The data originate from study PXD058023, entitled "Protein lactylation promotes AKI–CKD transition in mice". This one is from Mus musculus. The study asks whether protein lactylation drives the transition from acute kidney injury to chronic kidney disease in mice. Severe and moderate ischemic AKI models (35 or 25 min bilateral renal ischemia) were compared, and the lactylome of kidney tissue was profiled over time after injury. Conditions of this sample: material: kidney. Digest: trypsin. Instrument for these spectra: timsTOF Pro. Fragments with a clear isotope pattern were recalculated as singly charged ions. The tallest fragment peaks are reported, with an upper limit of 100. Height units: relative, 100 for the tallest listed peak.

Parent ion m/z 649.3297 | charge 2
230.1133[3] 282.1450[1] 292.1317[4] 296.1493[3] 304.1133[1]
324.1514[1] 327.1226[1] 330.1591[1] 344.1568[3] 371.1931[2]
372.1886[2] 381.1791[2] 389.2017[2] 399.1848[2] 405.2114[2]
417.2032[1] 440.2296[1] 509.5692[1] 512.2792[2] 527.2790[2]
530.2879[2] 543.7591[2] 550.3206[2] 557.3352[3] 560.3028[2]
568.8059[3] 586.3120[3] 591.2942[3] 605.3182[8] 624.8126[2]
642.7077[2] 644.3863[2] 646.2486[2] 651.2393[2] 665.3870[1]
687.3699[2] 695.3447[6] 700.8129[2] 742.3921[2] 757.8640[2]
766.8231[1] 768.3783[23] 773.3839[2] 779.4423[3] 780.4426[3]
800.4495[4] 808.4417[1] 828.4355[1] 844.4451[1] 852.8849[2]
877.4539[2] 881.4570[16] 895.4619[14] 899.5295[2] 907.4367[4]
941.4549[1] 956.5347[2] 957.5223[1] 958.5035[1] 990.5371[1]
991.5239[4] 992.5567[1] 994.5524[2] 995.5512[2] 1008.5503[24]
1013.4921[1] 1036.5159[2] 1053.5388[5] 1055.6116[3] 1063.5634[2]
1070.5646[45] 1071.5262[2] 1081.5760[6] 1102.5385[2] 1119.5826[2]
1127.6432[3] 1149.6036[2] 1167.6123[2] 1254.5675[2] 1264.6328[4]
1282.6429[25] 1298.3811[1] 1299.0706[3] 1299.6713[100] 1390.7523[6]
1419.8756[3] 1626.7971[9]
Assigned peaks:
304.1133 → b3
389.2017 → a4
399.1848 → b4-18
417.2032 → b4
512.2792 → b5-18
530.2879 → b5
605.3182 → y4
768.3783 → y5
881.4570 → y6
994.5524 → y7
995.5512 → y7 13C
1063.5634 → y8-18
1081.5760 → y8
Putative peptide: ESSLLYDK(hib)EK
P(correct): 30%
Competing matches: ESSLLYDKEK(hib), probability 5%